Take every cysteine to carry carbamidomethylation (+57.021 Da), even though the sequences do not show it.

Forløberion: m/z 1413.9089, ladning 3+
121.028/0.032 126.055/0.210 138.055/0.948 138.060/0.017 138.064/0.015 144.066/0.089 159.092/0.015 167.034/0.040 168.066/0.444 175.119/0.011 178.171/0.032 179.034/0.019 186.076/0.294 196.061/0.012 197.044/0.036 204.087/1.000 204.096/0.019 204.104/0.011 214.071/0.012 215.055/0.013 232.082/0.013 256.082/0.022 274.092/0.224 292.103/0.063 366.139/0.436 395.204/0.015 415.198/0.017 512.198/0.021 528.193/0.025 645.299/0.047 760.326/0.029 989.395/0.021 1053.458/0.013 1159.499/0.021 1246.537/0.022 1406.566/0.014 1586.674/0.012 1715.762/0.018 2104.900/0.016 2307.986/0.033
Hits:
#1 LDWLGNCSGLNDDSYGYR plus an N-glycan near 2134 Da; its composition is open, taking the precursor as the M+1 isotope peak (0.90)
Neutral mass: 4238.705 Da
Ions assigned: 138.055 (ox HexNAc fragment); 144.066 (ox HexNAc fragment); 159.092 (immonium W); 168.066 (ox HexNAc-2H2O); 175.119 (y1); 186.076 (ox HexNAc-H2O); 204.087 (ox HexNAc); 366.139 (ox HexHexNAc); 395.204 (y3); 415.198 (b3); 512.198 (ox HexHexNAcFuc); 528.193 (ox Hex2HexNAc); 645.299 (y5); 760.326 (y6); 989.395 (y8); 1159.499 (y10); 1246.537 (y11); 1406.566 (y12); 2104.900 (Y0); 2307.986 (Y1)

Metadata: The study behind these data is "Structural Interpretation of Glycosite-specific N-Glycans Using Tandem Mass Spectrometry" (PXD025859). Sample details: organism: Mus musculus; material: brain; treatment: untreated; extract: C18 desalting, MAX then HILIC glycopeptide enrichment. Digestion enzyme: trypsin. Acquisition details: instrument Orbitrap Fusion Lumos, fragmentation HCD.